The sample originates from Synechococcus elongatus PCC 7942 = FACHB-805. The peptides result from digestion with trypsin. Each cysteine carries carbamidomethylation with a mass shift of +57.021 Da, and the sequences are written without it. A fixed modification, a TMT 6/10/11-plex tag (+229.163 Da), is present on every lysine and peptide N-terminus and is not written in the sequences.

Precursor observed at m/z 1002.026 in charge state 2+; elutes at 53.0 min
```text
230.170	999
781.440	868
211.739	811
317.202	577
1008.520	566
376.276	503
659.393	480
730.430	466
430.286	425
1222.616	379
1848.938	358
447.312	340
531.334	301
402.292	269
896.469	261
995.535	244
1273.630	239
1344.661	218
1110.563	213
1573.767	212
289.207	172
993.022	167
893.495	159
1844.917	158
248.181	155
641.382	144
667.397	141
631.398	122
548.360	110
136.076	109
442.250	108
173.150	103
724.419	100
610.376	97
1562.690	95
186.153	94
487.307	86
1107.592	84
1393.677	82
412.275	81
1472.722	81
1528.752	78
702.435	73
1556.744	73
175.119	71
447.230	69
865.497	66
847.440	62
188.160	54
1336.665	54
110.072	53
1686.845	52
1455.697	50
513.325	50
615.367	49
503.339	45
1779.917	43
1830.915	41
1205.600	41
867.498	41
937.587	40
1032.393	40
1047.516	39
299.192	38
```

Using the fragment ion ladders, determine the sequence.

The precursor m/z of 1002.026 at charge 2+ translates to a neutral mass of 2002.037 Da.

y ions read from the C-terminal end; the starting point is water plus a proton (19.018):
y1 376.276: +357.258 = K(+229.16)
y2 447.312: +71.036 = A
y3 610.376: +163.064 = Y
y4 667.397: +57.021 = G
y5 724.419: +57.022 = G
y6 781.440: +57.021 = G
y7 896.469: +115.029 = D
y8 995.535: +99.066 = V
y9 1110.563: +115.028 = D
y10 1273.630: +163.067 = Y
y11 1344.661: +71.031 = A
y12 1472.722: +128.061 = Q
y13 1573.767: +101.045 = T
y14 1686.845: +113.078 = L/I
Mass difference, last y ion to MH+: 316.20 = S with the terminal +229.16

b ladder as read from the N-terminus, with a proton (1.007) as the base:
b1 317.202: +316.195 = S with the terminal +229.16
b2 430.286: +113.084 = L/I
b3 531.334: +101.048 = T
b4 659.393: +128.059 = Q
b5 730.430: +71.037 = A
b6 893.495: +163.065 = Y
b7 1008.520: +115.025 = D
b8 1107.592: +99.072 = V
b9 1222.616: +115.024 = D
b 1336.665: +114.049 = a mass that would fit N, or G + G
b 1393.677: +57.012 = G
b 1556.744: +163.067 = Y
Taking water and the last b ion from MH+ leaves 428.29 = a gap that may be A + K(+229.16) (this step gives no order)

The matched peptide is SITQAYDVDGGGYAK, calculated mass 2002.041 Da. Caveat: nothing in these steps tells L from I.

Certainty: confident
Fragment annotation:
ion	m/z
imm(Y)	136.076
tag ion	230.170
a1	289.207
b1	317.202
y1	376.276
a2	402.292
b2-H2O	412.275
b2	430.286
y2	447.312
a3	503.339
b3-H2O	513.325
b3	531.334
y3	610.376
a4	631.398
b4-H2O	641.382
b4	659.393
y4	667.397
a5	702.435
y5	724.419
b5	730.430
y6	781.440
a6	865.497
b6	893.495
y7	896.469
p-H2O(2+)	993.022
y8	995.535
b7	1008.520
b8	1107.592
y9	1110.563
b9	1222.616
y10	1273.630
b11	1336.665
y11	1344.661
b12	1393.677
y12-NH3	1455.697
y12	1472.722
a13	1528.752
b13	1556.744
y13	1573.767
y14	1686.845